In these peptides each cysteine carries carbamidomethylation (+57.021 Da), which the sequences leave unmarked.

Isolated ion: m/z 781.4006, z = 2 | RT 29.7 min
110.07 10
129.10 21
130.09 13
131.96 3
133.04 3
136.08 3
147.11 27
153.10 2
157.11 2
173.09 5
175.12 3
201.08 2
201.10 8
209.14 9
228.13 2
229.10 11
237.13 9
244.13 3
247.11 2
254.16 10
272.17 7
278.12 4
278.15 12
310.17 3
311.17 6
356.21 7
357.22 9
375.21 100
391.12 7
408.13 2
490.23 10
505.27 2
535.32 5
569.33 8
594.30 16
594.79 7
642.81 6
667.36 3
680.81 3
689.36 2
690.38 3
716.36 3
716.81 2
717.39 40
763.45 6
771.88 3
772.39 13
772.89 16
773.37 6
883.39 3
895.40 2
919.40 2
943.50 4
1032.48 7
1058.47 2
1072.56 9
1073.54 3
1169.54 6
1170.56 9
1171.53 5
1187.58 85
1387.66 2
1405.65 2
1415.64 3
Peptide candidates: {"RPHLYLYEDPMK": "90%"}
Chemical formula: C72H108N18O19S | Mass error: +6.9 ppm | Share of listed intensity explained: 65% | Cleavages seen: 6 of 11 | Protein match: Uncharacterized protein (PSYICH_LOCUS8518, A0A9P0GG61) | Residues: 396-407 | Taxon: Psylliodes chrysocephalus | Precursor neutral mass: 1560.787 Da
Fragment assignments:
110.07: imm H
129.10: y1-H2O
130.09: y1-NH3
136.08: imm Y
147.11: y1
201.10: internal-PM-CO
229.10: internal-PM
237.13: b2-NH3
254.16: b2
278.15: y2
375.21: y3
490.23: y4
594.30: b9++
642.81: b10++
772.39: precursor-H2O++
772.89: precursor-NH3++
943.50: b7
1072.56: b8
1170.56: b9-NH3
1187.58: b9
1387.66: y11-H2O

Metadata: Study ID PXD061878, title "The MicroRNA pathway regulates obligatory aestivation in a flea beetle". The sample is from Psylliodes chrysocephalus. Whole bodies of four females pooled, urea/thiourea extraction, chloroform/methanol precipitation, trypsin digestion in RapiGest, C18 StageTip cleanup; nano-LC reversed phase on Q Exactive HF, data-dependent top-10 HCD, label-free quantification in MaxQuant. Conditions of this sample: material: whole body, adult females (pool of 4). Peptides were produced with trypsin as the protease. MS2 fragmentation method: HCD.